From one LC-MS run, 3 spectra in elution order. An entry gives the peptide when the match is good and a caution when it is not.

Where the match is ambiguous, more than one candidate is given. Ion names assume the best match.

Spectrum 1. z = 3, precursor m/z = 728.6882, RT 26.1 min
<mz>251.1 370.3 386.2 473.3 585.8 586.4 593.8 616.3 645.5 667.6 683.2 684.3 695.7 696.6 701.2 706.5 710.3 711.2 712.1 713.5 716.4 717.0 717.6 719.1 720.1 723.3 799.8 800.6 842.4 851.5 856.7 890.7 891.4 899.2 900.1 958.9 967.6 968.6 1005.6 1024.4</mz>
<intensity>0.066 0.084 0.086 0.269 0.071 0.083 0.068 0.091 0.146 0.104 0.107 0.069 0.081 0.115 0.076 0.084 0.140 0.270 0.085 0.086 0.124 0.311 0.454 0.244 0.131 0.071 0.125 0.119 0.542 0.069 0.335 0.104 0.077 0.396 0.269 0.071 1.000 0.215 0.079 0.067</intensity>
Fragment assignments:
251.1  y4^2+
683.2  b8-18
701.2  b8
842.4  b20^2+
890.7  y20-18^2+
899.2  y20^2+
1005.6  b23^2+
Putative peptide: AFPAAGDAGEGAPGGGSSPERVAR
How sure: 45%
Could also be: none

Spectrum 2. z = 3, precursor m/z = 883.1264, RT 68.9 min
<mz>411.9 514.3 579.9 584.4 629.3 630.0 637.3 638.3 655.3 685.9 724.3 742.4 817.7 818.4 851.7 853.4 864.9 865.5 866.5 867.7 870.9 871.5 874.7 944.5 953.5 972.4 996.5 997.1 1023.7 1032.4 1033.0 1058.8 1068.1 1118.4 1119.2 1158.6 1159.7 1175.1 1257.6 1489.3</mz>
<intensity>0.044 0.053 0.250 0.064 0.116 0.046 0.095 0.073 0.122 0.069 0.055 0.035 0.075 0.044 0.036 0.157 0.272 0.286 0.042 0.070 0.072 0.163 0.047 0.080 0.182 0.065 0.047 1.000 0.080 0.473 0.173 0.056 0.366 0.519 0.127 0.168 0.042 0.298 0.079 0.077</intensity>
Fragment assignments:
514.3  y4
579.9  y10^2+
584.4  b6
629.3  y11^2+
637.3  b7-18
655.3  b7
685.9  y12^2+
724.3  b8-18
817.7  y14^2+
853.4  y15^2+ or b9-18
871.5  b9
944.5  y17-18^2+
953.5  y17^2+
972.4  y8
996.5  b11-17
997.1  y18^2+
1023.7  y19-18^2+
1032.4  y19^2+
1068.1  y20^2+
1118.4  y21^2+
1158.6  y10
1159.7  y10 isotope
1175.1  y22^2+
1257.6  y11
Putative peptide: INALTAASEAAC(triox)LIVSVDETIKNPR
How sure: 85%
Could also be: none
Formula: C111H191N31O41S | Theoretical neutral mass: 2646.3534 Da | Intensity explained: 75%

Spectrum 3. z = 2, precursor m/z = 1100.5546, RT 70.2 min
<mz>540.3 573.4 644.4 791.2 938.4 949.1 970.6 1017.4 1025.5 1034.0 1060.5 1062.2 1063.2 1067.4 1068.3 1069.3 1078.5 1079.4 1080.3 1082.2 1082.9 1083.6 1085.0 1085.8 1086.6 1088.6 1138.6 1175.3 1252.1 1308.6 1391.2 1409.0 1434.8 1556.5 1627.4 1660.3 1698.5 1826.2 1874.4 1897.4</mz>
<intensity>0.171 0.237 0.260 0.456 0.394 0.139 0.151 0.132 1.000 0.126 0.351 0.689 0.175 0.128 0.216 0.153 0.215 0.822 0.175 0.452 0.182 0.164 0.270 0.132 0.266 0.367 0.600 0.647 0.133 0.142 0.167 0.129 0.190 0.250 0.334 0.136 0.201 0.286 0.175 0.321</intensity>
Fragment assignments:
540.3  b5
573.4  y6
644.4  y7
791.2  y8
938.4  y9
949.1  b10
1025.5  y10
1062.2  b11
1063.2  b11 isotope
1138.6  y11
1175.3  b12
1308.6  y13
1556.5  b15
1627.4  b16
1698.5  b17
Putative peptide: IVLDVGC(triox)GSGILSFFAAQAGAR
How sure: 85%
Could also be: none
Formula: C96H154N26O31S | Theoretical neutral mass: 2199.0994 Da | Intensity explained: 49%

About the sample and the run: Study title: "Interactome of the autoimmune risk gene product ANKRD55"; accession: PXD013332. The origin of the sample is Homo sapiens. Sample details: strain: HEK293; material: cells; genotype: overexpression of FLAG-ANKRD55 isoform 001; extract: total protein extract, FLAG immunoprecipitate; method: nanoLC-MS/MS, LTQ Orbitrap XL, DDA CID. Protein digestion was performed with trypsin. Precursors were fragmented using CID. Fragment masses are of low resolution, good to about 0.5 m/z.